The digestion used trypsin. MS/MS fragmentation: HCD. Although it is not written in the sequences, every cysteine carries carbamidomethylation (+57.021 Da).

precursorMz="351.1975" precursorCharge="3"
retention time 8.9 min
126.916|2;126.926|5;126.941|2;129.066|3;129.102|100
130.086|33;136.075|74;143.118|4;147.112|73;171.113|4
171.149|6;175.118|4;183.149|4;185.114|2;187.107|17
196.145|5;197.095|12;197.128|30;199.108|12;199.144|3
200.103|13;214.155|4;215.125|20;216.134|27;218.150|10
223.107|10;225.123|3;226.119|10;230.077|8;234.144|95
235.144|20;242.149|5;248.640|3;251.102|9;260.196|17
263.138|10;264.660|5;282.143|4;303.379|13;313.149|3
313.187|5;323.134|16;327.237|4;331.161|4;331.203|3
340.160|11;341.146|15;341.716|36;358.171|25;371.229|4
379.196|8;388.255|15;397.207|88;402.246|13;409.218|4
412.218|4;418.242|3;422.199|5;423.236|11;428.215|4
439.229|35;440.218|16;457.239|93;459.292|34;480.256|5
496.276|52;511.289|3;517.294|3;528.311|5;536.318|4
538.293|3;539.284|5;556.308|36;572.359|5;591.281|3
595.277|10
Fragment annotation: 147.112 y1 | 234.144 y2 | 397.207 y3 | 199.108 y3++ | 496.276 y4 | 248.640 y4++ | 230.077 b2 | 358.171 b3 | 457.239 b4 | 556.308 b5 | 129.102 y1-H2O | 130.086 y1-NH3 | 216.134 y2-H2O | 379.196 y3-H2O | 340.160 b3-H2O | 341.146 b3-NH3 | 439.229 b4-H2O | 538.293 b5-H2O | 539.284 b5-NH3 | 528.311 a5 | 171.149 internal VV-CO | 199.144 internal VV | 223.107 internal YS-CO | 235.144 internal VY-CO | 251.102 internal YS | 263.138 internal VY | 327.237 internal KVV | 136.075 Y immonium
Best candidate: DNKVVVYSK 99%
Matched intensity: 68% | Bonds covered: 7 of 8 | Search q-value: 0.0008 | Observed mass: 1050.571 Da | Residues the ladder does not order: D1-N2